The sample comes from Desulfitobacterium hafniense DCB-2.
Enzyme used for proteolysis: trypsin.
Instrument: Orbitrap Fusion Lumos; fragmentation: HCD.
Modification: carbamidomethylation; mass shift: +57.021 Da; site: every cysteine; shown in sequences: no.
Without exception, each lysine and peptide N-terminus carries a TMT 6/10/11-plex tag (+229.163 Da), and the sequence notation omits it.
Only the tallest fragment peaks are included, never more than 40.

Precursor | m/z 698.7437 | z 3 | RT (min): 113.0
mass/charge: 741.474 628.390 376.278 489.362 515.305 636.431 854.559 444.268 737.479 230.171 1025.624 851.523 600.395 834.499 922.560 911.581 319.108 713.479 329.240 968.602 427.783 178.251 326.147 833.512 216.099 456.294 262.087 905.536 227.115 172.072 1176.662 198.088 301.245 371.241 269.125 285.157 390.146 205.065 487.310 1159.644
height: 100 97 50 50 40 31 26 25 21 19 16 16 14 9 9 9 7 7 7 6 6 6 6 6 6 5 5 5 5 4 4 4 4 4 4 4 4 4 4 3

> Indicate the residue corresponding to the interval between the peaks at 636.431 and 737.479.
The gap comes to 101.048. The residue that fits is threonine (T), residue mass 101.048.

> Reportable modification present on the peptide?
Yes, specifically oxidation on M10.

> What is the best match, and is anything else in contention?
#1 VDALIIGGGM[+15.9949]ANTFLK (prob. 99%)

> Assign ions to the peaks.
741.474 b5 | 628.390 b4 | 376.278 y1 | 489.362 y2 | 515.305 b3 | 636.431 y3 | 854.559 b6 | 444.268 b2 | 737.479 y4 | 230.171 intact tag | 1025.624 b9 | 851.523 y5 | 600.395 a4 | 834.499 y5-NH3 | 922.560 y6 | 911.581 b7 | 319.108 internal GGGM[+15.9949] | 713.479 a5 | 329.240 b1 | 968.602 b8 | 833.512 y5-H2O | 216.099 internal NT | 262.087 internal GGM[+15.9949] | 905.536 y6-NH3 | 172.072 internal GGG | 1176.662 y10-CH4SO | 198.088 internal NT-H2O | 301.245 a1 | 285.157 internal IGGG | 390.146 internal GM[+15.9949]AN | 205.065 internal GM[+15.9949] | 487.310 a3

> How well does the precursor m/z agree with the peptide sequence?
Compared with the calculated m/z (698.7393), the error amounts to +6.3 ppm.

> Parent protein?
Phosphoglycerate kinase (pgk, B8FXW2), residues 214 to 229.

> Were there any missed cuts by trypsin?
None.